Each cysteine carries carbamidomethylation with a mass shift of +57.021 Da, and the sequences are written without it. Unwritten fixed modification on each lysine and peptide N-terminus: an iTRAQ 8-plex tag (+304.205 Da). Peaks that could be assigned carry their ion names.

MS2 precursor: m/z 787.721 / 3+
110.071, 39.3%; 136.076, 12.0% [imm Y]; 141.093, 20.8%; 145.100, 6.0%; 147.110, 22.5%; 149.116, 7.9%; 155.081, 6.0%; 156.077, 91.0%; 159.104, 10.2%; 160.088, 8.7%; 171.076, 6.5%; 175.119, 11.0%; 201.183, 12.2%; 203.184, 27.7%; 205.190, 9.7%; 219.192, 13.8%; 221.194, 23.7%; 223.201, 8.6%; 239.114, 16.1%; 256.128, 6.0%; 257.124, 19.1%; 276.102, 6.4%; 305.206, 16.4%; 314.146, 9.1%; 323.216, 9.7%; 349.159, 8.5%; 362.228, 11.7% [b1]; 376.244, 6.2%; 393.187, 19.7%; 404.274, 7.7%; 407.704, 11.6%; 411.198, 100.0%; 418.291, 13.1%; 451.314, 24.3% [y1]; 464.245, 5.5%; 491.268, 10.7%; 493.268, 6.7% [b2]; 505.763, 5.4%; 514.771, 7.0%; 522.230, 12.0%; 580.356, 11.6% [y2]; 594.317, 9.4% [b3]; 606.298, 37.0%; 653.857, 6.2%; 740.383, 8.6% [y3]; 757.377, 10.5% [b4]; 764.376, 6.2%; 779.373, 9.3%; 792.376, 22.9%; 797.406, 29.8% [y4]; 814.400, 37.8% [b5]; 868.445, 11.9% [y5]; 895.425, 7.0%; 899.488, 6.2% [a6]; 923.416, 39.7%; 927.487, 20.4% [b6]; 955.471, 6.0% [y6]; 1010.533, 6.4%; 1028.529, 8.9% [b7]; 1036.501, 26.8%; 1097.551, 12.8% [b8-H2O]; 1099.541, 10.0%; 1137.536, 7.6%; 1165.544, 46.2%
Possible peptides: {"GMTYGITSFGSSAGCEK": "99%"}
Modifications: only the fixed ones
Elemental formula: C87[13C]14H161N25[15N]2O33S2
Monoisotopic mass: 2360.1602 Da
Explained intensity: 21%
Bonds covered: 13 of 16
Neutral mass: 2360.141 Da
Specificity: one end was not made by the enzyme
Residues the ladder does not order: S8-S11

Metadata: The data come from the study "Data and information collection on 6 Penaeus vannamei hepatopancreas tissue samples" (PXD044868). In terms of species, the sample is from Penaeus vannamei. Experimental condition: material: hepatopancreas; treatment: white spot syndrome virus infection; time: 12 h post infection. The enzyme used for digestion was trypsin. Mass spectrometer used: Q Exactive HF.